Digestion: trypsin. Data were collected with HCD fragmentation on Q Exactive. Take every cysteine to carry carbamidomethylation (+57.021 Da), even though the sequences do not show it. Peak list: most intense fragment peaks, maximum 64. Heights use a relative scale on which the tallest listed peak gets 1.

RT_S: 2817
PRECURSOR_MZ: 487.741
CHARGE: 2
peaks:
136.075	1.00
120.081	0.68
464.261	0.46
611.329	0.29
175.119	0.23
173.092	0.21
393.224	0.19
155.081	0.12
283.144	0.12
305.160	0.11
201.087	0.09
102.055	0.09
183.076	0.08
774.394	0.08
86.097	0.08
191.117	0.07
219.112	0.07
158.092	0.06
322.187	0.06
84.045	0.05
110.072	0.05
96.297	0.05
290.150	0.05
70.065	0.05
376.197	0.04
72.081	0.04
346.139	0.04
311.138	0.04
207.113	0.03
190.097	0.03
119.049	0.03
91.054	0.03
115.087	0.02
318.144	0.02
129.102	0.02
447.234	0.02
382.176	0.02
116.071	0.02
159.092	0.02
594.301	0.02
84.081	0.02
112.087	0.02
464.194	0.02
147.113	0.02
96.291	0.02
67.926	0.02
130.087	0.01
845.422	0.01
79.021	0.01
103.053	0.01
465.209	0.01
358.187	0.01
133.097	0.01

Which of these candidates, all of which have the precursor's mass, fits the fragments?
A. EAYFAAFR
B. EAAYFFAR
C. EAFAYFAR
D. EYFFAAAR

EAYFAAFR, choice A.

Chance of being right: 99%
Peak assignments:
immonium Y	136.075
immonium F	120.081
y4	464.261
y5	611.329
y1	175.119
a2	173.092
y3	393.224
internal YF-CO	283.144
y2-NH3	305.160
b2	201.087
a1	102.055
b2-H2O	183.076
y6	774.394
internal FA-CO	191.117
internal FA	219.112
y1-NH3	158.092
y2	322.187
immonium E-H2O	84.045
internal FAA	290.150
y3-NH3	376.197
b3-H2O	346.139
internal YF	311.138
y4-NH3	447.234
internal AYF	382.176
y5-NH3	594.301
immonium R-NH3	112.087
y7	845.422